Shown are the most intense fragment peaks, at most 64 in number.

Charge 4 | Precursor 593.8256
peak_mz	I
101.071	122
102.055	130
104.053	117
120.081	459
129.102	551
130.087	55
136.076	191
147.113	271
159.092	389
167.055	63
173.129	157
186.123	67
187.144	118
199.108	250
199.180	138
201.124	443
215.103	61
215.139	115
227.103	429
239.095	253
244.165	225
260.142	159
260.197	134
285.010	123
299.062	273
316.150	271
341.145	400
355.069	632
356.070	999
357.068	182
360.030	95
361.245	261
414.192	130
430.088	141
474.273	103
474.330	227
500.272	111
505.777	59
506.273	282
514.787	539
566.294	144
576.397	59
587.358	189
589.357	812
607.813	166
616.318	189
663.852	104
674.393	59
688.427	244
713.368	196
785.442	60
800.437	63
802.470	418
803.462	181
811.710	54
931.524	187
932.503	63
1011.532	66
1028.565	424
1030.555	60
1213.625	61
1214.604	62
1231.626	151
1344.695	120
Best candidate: MKTILSNQTVDIPENVDITLK
Estimated probability: 99%
PTMs: none
Chemical formula: C103H178N26O35S
Calculated mass: 2371.2669 Da
Explained intensity: 63%
Protein: Large ribosomal subunit protein uL6 (RPL9, P32969)
Position in protein: 1-21
Taxon: Homo sapiens
Neutral mass: 2371.273 Da
Residues whose order the peaks leave open: M1-K2, T3-I4, N7-D11
Identified fragments: 101.07 immonium Q; 102.06 immonium E; 104.05 immonium M; 129.10 y1-H2O; 130.09 y1-NH3; 147.11 y1; 173.13 internal-LS-CO; 187.14 internal-TI-CO; 199.11 internal-PE-CO; 201.12 internal-LS; 215.10 internal-VD; 215.14 internal-TI; 227.10 internal-PE; 260.14 b2; 260.20 y2; 316.15 internal-TVD; 341.15 internal-PEN; 361.25 y3; 474.27 b4; 474.33 y4; 500.27 b9-H2O++; 505.78 y9-H2O++; 506.27 y9-NH3++; 514.79 y9++; 587.36 b5; 589.36 y5; 607.81 b11-NH3++; 616.32 b11++; 663.85 b12-H2O++; 674.39 b6; 688.43 y6; 785.44 y7-NH3; 802.47 y7; 931.52 y8; 1011.53 y9-NH3; 1028.57 y9; 1213.63 b11-H2O; 1214.60 b11-NH3; 1231.63 b11; 1344.70 b12

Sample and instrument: The sample analysed here came from Homo sapiens. Conditions of this sample: strain: HEK293T; medium: DMEM with 10% fetal calf serum and 2 mM glutamine; method: Q Exactive, HCD, label-free. The sample was digested using trypsin. Fragmentation type: HCD.